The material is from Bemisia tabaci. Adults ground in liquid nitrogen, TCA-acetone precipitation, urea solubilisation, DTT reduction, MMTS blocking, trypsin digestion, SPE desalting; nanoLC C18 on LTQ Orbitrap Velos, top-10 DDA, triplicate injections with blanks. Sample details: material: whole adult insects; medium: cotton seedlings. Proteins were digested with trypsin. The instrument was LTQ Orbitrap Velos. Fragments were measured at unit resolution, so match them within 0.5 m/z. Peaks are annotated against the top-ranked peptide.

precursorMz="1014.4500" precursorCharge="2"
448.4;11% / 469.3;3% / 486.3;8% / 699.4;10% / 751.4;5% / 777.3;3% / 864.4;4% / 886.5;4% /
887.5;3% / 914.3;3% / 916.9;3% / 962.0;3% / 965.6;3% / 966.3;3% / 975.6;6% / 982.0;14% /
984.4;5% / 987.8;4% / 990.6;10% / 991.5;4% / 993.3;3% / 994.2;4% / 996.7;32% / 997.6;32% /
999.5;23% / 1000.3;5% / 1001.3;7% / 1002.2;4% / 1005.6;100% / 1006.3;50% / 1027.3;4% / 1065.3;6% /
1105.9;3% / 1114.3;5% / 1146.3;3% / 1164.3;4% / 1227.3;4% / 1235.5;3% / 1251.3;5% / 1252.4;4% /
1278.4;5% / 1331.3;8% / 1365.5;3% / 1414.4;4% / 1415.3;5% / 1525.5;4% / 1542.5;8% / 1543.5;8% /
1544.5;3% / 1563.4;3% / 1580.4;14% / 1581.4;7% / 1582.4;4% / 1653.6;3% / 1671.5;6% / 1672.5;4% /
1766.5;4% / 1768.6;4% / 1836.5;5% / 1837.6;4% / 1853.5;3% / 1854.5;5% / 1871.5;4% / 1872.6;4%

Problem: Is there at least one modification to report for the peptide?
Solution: None.

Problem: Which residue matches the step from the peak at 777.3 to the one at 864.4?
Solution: The spacing of 87.1 matches serine (S), whose residue mass is 87.0.

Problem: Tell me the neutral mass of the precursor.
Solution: 2026.885 Da, the result of (m/z minus 1.00728) times 2.

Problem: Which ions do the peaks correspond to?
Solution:
ion	m/z
y7	751.4
y8 +Y	914.3
y9 +S	1001.3
y10 +Y	1164.3
y11 +S	1251.3
y12 +Y	1414.4
y13 +Q	1542.5
y14 +E	1671.5
y16 +AE	1871.5
b4	486.3
b6 +QY	777.3
b7 +S	864.4
b8 +Y	1027.3
b9 +S	1114.3
b13	1580.4
b15 +SV	1766.5
y9-NH3	984.4
y10-H2O	1146.3
y13-NH3	1525.5
y14-H2O	1653.6
b13-NH3	1563.4
b16-NH3	1836.5
y8-H2O++ or y4	448.4
precursor-H2O++	1005.6
precursor-NH3++	1006.3
y9 13C	1002.2
y11 13C	1252.4
y13 13C	1543.5
b13 13C	1581.4
y14 13C	1672.5
b16-NH3 13C	1837.6
y16 13C	1872.6

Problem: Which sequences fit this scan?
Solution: RAEEQYSYSYSSESVSR
Assignment confidence: near certain

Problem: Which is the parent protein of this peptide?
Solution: Uncharacterized protein (BEMITA_LOCUS3698, A0A9P0A5B5), residues 21 to 37.

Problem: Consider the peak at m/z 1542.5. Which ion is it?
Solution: The peak at m/z 1542.5 is y13: the last 13 residues (QYSYSYSSESVSR), charge 1+.

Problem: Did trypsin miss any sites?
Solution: 1, after R1.

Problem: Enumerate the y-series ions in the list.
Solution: y7, y8, y9, y10, y11, y12, y13, y14 and y16.